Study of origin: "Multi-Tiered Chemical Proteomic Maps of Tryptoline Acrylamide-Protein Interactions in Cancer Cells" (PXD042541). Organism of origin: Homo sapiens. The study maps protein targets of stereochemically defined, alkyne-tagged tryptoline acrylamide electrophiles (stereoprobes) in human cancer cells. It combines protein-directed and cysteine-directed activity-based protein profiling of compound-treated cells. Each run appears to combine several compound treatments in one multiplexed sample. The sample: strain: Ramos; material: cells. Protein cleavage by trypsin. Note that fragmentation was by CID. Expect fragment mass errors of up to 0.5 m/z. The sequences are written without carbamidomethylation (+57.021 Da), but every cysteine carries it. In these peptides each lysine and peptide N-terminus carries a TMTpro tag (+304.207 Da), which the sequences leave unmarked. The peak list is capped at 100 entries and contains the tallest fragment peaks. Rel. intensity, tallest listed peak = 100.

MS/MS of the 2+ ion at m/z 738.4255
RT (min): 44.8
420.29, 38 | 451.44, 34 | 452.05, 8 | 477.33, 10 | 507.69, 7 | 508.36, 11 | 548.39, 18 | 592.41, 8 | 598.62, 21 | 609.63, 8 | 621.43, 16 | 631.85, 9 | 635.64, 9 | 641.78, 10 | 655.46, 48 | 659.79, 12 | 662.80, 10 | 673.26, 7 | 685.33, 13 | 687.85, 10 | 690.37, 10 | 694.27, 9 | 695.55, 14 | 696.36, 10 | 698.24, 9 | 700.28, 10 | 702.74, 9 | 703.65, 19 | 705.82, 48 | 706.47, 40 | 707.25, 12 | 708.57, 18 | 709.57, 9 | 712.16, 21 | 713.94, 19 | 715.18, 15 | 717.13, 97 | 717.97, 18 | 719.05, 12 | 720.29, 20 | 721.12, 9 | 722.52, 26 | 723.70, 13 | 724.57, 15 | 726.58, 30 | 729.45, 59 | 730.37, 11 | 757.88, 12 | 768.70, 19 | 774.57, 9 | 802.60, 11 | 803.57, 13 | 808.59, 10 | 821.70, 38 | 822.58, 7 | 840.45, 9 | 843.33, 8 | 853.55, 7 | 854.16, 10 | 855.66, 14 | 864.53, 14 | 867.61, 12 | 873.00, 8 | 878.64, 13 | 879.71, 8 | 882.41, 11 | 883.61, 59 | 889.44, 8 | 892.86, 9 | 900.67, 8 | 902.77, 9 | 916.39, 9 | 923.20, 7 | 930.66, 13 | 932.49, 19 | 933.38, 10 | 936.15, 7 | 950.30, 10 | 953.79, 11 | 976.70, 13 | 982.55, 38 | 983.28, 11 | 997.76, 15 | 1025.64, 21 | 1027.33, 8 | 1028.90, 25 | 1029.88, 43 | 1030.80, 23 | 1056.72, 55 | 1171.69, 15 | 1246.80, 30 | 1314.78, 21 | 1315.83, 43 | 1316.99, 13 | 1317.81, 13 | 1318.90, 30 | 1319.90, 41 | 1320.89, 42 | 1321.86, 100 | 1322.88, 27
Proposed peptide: DGGSSLGFK
Reliability: 99%
Other contenders: none
Modifications: only the fixed ones; Formula: C53[13C]14H108N12[15N]4O20; Calculated monoisotopic mass: 1474.8277 Da; Mass error: +5.9 ppm; Explained intensity: 19%; Bonds covered: 7 of 8; Source protein: Insulin receptor (INSR, P06213); Order not fixed by the main ion series: G3-S4
Explained peaks:
420.29	b1
451.44	y1
477.33	b2
598.62	y2
621.43	b4
655.46	y3
729.45	prec-H2O 2+
768.70	y4
803.57	b6-H2O
855.66	y5
878.64	b7
879.71	b7 isotope
1025.64	b8
1056.72	y8